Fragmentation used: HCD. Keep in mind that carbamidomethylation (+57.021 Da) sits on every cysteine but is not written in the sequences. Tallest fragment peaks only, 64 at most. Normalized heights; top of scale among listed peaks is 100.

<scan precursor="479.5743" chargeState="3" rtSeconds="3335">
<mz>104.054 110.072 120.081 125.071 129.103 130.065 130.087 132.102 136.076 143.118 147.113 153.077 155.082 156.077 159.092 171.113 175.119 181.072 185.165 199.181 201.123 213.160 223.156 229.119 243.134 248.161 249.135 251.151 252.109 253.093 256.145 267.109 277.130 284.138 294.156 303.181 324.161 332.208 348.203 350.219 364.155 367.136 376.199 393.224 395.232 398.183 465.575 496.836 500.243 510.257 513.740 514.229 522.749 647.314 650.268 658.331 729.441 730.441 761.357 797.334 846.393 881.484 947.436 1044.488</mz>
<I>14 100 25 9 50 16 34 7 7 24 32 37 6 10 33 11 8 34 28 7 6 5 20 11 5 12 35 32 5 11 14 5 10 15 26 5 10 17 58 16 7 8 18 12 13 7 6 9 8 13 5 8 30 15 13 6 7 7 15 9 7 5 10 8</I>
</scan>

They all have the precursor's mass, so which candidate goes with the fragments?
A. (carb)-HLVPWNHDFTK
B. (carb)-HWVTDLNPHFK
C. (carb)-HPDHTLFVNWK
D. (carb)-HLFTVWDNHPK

A.

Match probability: 99%
Matched peaks: {"imm. H": 110.072, "imm. F": 120.081, "y1-18": 129.103, "y1-17": 130.087, "y1": 147.113, "a1": 153.077, "imm. W": 159.092, "b1": 181.072, "internal-LV-28": 185.165, "internal-LV": 213.160, "y2": 248.161, "internal-NH": 252.109, "internal-HD": 253.093, "internal-PW-28": 256.145, "internal-PW": 284.138, "b2": 294.156, "y5^2": 324.161, "internal-NHD": 367.136, "b3": 393.224, "y3": 395.232, "internal-PWN": 398.183, "y4": 510.257, "y8-18^2": 513.740, "y8^2": 522.749, "y5": 647.314, "internal-PWNHD": 650.268, "y6": 761.357, "internal-PWNHDF": 797.334, "y7": 947.436, "y8": 1044.488}